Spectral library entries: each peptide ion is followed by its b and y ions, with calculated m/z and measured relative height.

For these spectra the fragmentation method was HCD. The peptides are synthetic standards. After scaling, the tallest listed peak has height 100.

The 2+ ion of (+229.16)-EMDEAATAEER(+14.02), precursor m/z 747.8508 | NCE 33
189.135	89	y1
318.177	100	y2
359.213	38	b1
490.253	11	b2
605.280	75	b3
619.305	7	y5
690.342	12	y6
734.323	30	b4
761.379	40	y7
805.360	26	b5
876.397	31	b6
890.421	59	y8
977.445	21	b7
1005.448	19	y9
1048.482	17	b8
1136.489	31	y10
1177.524	53	b9
1306.567	29	b10

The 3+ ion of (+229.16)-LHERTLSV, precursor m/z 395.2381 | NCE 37
118.086	55	y1
205.118	29	y2
240.660	22	b2²⁺
305.182	11	b3²⁺
318.202	31	y3
343.254	78	b1
383.232	100	b4²⁺
433.756	64	b5²⁺
480.313	34	b2
490.298	34	b6²⁺
533.814	13	b7²⁺
575.351	7	y5
609.356	28	b3
704.394	13	y6
866.505	5	b5

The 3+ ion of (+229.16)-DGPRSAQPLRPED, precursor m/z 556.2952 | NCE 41
134.045	6	y1
263.087	6	y2
328.190	24	b4²⁺
345.197	70	b1
360.140	39	y3
363.693	14	y6²⁺
371.706	10	b5²⁺
402.219	45	b2
407.224	16	b6²⁺
471.254	100	b7²⁺
519.780	14	b8²⁺
576.322	33	b9²⁺
629.325	12	y5
661.844	77	y12²⁺
726.378	91	y6
925.474	14	y8
941.500	10	b7
1012.506	24	y9

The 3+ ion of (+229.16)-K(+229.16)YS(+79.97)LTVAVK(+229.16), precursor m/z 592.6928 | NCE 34
294.218	21	b1²⁺
375.749	28	b2²⁺
376.276	55	y1
459.249	8	b3²⁺
475.344	47	y2
546.381	100	y3
645.450	52	y4
651.367	8	b7²⁺
700.901	5	b8²⁺
746.497	33	y5
859.581	16	y6

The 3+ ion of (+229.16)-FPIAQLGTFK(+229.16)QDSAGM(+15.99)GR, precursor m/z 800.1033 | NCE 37
175.119	15	y1
232.140	12	y2
377.239	100	b1
419.180	1	y8²⁺
436.197	1	y4
474.291	8	b2
587.375	23	b3
594.266	16	y6
658.413	18	b4
671.343	1	y10²⁺
709.293	2	y7
781.479	11	b10²⁺
786.471	27	b5
806.919	3	y13²⁺
837.352	2	y8
845.508	5	b11²⁺
870.949	2	y14²⁺
899.555	9	b6
903.022	36	b12²⁺
946.538	5	b13²⁺
956.577	5	b7
963.009	2	y16²⁺
982.056	5	b14²⁺
1010.567	8	b15²⁺
1011.536	23	y17²⁺
1057.624	5	b8
1084.085	1	b16²⁺
1112.595	4	b17²⁺
1499.747	2	y12

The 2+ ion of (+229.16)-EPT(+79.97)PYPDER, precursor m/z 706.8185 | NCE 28
175.119	10	y1
304.162	100	y2
359.213	49	b1
456.266	1	b2
516.241	17	y4
527.716	1	y8²⁺
637.280	12	b3
679.305	1	y5
776.357	77	y6
897.396	9	b5
1054.424	8	y8
1109.475	18	b7
1238.518	2	b8

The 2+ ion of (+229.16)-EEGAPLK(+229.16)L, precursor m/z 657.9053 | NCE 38
359.213	36	b1
488.255	36	b2
489.360	27	y2
545.277	36	b3
592.358	55	b7²⁺
616.314	82	b4
699.497	100	y4
713.367	9	b5
826.451	18	b6
827.555	18	y6
956.598	18	y7

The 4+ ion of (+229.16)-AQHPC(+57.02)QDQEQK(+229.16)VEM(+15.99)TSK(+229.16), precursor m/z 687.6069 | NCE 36
283.666	10	b3²⁺
301.207	6	b1
376.276	10	y1
412.208	14	b5²⁺
429.266	40	b2
463.308	15	y2
476.237	9	b6²⁺
533.750	21	b7²⁺
564.355	11	y3
566.325	100	b3
597.780	8	b8²⁺
603.642	11	b11³⁺
636.665	8	b12³⁺
648.883	6	y7²⁺
662.301	5	b9²⁺
679.679	4	b13³⁺
711.391	5	y4
712.913	8	y8²⁺
726.330	4	b10²⁺
728.034	22	y14³⁺
728.691	11	b14³⁺
777.434	10	y9²⁺
840.433	11	y5
841.463	11	y10²⁺
898.977	9	y11²⁺
939.502	7	y6
954.494	7	b12²⁺
963.006	8	y12²⁺
1066.494	4	b7
1091.548	5	y14²⁺

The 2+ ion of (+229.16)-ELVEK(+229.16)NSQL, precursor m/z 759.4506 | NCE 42
260.160	2	y2
359.213	100	b1
472.297	71	b2
529.337	9	b5²⁺
571.365	40	b3
586.358	15	b6²⁺
629.874	11	b7²⁺
693.903	7	b8²⁺
700.408	32	b4
818.493	13	y5
947.536	9	y6
1046.604	9	y7
1159.688	6	y8
1171.709	1	b6

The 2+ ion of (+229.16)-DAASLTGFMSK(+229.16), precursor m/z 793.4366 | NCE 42
345.197	100	b1
376.276	38	y1
416.234	62	b2
463.308	40	y2
487.271	58	b3
574.303	73	b4
594.348	24	y3
687.387	24	b5
741.417	12	y4
788.435	15	b6
798.438	22	y5
845.457	21	b7
899.486	16	y6
992.525	12	b8
1012.570	5	y7
1099.602	6	y8
1123.566	3	b9
1170.639	2	y9
1241.676	2	y10

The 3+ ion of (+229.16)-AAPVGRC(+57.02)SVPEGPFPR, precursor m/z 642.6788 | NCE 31
175.119	10	y1
272.172	8	y2
301.207	10	b1
372.244	17	b2
391.248	22	b6²⁺
400.208	17	y7²⁺
449.743	1	y8²⁺
469.297	1	b3
471.263	5	b7²⁺
514.779	8	b8²⁺
516.293	3	y4
564.313	25	b9²⁺
568.366	14	b4
573.314	73	y5
612.840	3	b10²⁺
625.387	5	b5
677.361	100	b11²⁺
679.835	2	y12²⁺
702.357	3	y6
705.872	36	b12²⁺
729.370	1	y13²⁺
754.398	7	b13²⁺
777.896	19	y14²⁺
799.410	55	y7
813.414	17	y15²⁺
827.932	47	b14²⁺
876.459	7	b15²⁺
898.478	8	y8
985.510	9	y9
1127.619	5	b9
1145.541	14	y10

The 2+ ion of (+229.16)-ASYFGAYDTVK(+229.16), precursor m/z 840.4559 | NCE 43
301.207	77	b1
376.276	95	y1
388.239	100	b2
475.344	25	y2
551.303	59	b3
576.392	50	y3
691.419	16	y4
698.371	32	b4
755.393	49	b5
826.430	30	b6
854.482	13	y5
982.541	9	y7
989.493	8	b7
1104.520	27	b8
1129.609	6	y8
1205.568	7	b9

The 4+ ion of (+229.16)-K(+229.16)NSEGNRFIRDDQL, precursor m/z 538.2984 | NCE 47
132.102	72	y1
260.160	5	y2
294.218	36	b1²⁺
351.239	64	b2²⁺
394.755	83	b3²⁺
415.575	82	b7³⁺
459.276	100	b4²⁺
464.598	24	b8³⁺
502.293	34	b9³⁺
544.809	67	b6²⁺
554.326	30	b10³⁺
587.428	8	b1
617.320	25	y10²⁺
631.011	10	b12³⁺
646.315	25	y5
696.393	7	b8²⁺
759.400	14	y6
906.468	16	y7

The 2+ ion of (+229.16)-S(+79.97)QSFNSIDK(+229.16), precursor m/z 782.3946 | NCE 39
376.276	100	y1
397.169	12	b1
491.303	29	y2
604.387	11	y3
691.419	19	y4
805.462	16	y5
952.530	10	y6
1039.562	10	y7
1167.621	4	y8